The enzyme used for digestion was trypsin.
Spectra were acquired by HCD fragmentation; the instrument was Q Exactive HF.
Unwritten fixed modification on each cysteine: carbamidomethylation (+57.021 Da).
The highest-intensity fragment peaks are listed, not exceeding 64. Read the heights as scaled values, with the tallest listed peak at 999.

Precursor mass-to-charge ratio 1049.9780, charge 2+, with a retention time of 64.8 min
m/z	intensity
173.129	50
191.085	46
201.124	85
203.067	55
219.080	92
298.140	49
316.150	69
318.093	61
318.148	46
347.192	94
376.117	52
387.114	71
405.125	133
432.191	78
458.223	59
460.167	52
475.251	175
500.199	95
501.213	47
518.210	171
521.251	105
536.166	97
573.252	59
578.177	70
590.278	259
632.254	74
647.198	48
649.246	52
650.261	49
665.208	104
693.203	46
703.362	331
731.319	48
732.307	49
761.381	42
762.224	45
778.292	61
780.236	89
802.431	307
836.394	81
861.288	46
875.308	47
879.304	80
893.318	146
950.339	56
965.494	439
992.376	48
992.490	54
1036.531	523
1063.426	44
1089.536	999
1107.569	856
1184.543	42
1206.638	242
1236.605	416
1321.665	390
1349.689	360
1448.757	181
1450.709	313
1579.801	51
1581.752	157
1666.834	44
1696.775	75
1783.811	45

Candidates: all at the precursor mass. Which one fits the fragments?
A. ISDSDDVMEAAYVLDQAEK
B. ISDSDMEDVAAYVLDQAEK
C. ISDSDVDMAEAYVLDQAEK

Best fit: B
Counting the matched b and y ions gives 18 for A, 21 for B and 16 for C.

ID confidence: confident, 99%
Labelled peaks:
347.192  y3+
475.251  y4+
590.278  y5+
703.362  y6+
802.431  y7+
965.494  y8+
1036.531  y9+
1107.569  y10+
1206.638  y11+
1321.665  y12+
1450.709  y13+
1581.752  y14+
1696.775  y15+
1783.811  y16+
201.124  b2+
316.150  b3+
518.210  b5+
649.246  b6+
778.292  b7+
893.318  b8+
1063.426  b10+
458.223  y4-NH3+
573.252  y5-NH3+
298.140  b3-H2O+
500.199  b5-H2O+
875.308  b8-H2O+
173.129  a2+
203.067  internal SD
318.093  internal DSD
376.117  internal DME
405.125  internal SDSD
Likely also present: SMVNSMVLFPGVSLDMTNR [z=2] - b2+ 219.080, b3+ 318.148, b4+ 432.191, y4+ 521.251, b6+ 650.261, y7+ 836.394, y9+ 992.490, y10+ 1089.536, y11+ 1236.605, y12+ 1349.689, y13+ 1448.757, y14+ 1579.801, y15+ 1666.834